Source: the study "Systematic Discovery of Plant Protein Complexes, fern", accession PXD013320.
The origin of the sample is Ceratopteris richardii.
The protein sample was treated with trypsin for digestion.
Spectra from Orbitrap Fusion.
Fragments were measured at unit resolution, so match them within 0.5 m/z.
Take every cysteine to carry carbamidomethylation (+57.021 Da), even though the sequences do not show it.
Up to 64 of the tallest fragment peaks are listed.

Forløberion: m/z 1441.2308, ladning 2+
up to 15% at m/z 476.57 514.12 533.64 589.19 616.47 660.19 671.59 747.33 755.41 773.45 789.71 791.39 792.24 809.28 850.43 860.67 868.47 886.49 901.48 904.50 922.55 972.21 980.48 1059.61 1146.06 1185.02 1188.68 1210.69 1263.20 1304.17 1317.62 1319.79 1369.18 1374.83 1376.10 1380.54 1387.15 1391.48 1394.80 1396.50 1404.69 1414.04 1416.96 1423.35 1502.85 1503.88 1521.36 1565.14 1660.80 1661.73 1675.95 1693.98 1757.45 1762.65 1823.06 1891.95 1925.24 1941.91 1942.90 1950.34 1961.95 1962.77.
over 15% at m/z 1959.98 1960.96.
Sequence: TTSATSFIIPTTGTGAWESALTNTLSPR
Estimated probability: 90%
Not ruled out: none found
Mods: none; Molecular formula: C126H201N33O44; Monoisotopic mass: 2880.4505 Da; Precursor mass error: -1.2 ppm; Intensity explained: 68%; Backbone bonds with an ion: 7 of 27; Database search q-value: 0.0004; From protein: alanine--glyoxylate transaminase (KP509_09G093100, A0A8T2U6I7); Location: 57-84; Species: Ceratopteris richardii; Order not shown by the fragments: T1-I9, P10-T12, G13-T14, G15-A16, S19-A20, L21-R28
Fragment matches: b8-H2O = 791.39; b8-H2O isotope = 792.24; y8 = 901.48; b9-H2O = 904.50; b9 = 922.55; y19^2+ = 980.48; y10 = 1059.61; y11 = 1188.68; y12 = 1374.83; y14 = 1502.85; y14 isotope = 1503.88; y16 = 1660.80; y16 isotope = 1661.73; b17-H2O = 1675.95; b19-H2O = 1891.95; y19-H2O = 1941.91; y19 = 1959.98; y19 isotope = 1960.96